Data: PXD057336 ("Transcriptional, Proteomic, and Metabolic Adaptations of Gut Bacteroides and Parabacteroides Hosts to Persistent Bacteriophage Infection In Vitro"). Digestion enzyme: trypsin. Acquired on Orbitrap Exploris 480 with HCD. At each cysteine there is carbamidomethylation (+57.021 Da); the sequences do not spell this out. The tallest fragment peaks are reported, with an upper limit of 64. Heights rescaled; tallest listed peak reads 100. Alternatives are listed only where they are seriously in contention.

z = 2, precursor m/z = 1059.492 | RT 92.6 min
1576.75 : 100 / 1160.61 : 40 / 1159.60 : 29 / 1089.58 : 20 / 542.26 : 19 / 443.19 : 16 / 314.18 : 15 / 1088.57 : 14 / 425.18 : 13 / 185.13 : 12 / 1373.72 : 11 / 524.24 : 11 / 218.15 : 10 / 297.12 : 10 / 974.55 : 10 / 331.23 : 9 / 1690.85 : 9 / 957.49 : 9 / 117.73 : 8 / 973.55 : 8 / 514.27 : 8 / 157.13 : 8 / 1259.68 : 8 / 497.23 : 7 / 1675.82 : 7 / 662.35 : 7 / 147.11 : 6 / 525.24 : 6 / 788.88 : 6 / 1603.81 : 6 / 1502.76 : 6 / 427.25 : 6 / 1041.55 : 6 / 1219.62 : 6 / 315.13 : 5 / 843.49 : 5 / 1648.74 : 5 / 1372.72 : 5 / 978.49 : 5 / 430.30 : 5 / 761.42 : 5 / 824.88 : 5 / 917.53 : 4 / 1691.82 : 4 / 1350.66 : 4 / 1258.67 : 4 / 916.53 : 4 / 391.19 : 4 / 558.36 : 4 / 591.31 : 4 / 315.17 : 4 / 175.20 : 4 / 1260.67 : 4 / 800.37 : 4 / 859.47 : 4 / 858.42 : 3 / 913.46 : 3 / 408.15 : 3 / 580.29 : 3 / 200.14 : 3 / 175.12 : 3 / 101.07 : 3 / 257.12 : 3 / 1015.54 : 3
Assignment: EGQQVPEMTDEIVASISER
Conf.: strong, 90%
Close rivals: -
PTMs: none
Elemental formula: C87H144N24O35S
Calculated mass: 2116.9947 Da
Matched intensity: 39%
Protein match: Phosphoribosylaminoimidazole-succinocarboxamide synthase (purC, A0A139LFQ4)
Position in protein: 276-294
Organism: Bacteroides intestinalis
Order taken from the database: E1-Q3, P6-E7, T9-I12, S15-I16, S17-E18
Marked peaks: 101.07 [imm. Q]; 175.12 [y1]; 297.12 [b3-H2O]; 315.13 [b3]; 391.19 [y3]; 425.18 [b4-H2O]; 443.19 [b4]; 524.24 [b5-H2O]; 525.24 [b5-NH3]; 542.26 [b5]; 591.31 [y5]; 662.35 [y6]; 761.42 [y7]; 788.88 [y14^2+]; 1219.62 [y11]; 1350.66 [y12]; 1576.75 [y14]; 1675.82 [y15]